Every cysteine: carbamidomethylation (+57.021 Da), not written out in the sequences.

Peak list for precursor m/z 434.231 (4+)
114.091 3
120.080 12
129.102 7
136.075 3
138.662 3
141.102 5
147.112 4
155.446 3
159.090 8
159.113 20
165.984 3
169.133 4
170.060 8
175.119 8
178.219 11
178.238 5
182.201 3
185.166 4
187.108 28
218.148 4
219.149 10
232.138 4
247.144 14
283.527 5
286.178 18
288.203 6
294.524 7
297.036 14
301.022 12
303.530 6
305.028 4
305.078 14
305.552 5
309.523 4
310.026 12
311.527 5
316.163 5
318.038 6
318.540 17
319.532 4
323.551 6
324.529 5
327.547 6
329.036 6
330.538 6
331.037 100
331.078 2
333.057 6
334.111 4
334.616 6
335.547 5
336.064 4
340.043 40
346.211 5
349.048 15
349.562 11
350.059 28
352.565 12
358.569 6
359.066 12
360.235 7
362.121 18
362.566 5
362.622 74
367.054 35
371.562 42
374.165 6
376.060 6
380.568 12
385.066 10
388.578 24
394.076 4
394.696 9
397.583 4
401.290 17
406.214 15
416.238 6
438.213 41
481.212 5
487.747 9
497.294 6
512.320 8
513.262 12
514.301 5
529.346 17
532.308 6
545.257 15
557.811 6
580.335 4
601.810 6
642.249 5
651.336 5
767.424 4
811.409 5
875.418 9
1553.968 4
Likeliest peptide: SVVFVIDVSGSM[Oxidation]HGRK (near certain, 99%)
Calculated monoisotopic mass: 1732.8930 Da
Observed mass: 1732.895 Da
Peak identities: 147.112 (y1); 360.235 (y3); 497.294 (y4); 394.696 (y7++); 875.418 (y8); 438.213 (y8++); 487.747 (y9++); 545.257 (y10++); 601.810 (y11++); 651.336 (y12++); 187.108 (b2); 286.178 (b3); 532.308 (b5); 129.102 (y1-H2O); 580.335 (y5-CH4SO); 406.214 (y8-CH4SO++); 513.262 (y10-CH4SO++); 514.301 (b5-H2O); 159.113 (a2); 120.080 (Imm-F)

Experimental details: Digested with trypsin. Spectra were acquired by HCD fragmentation; the instrument was Orbitrap Fusion Lumos.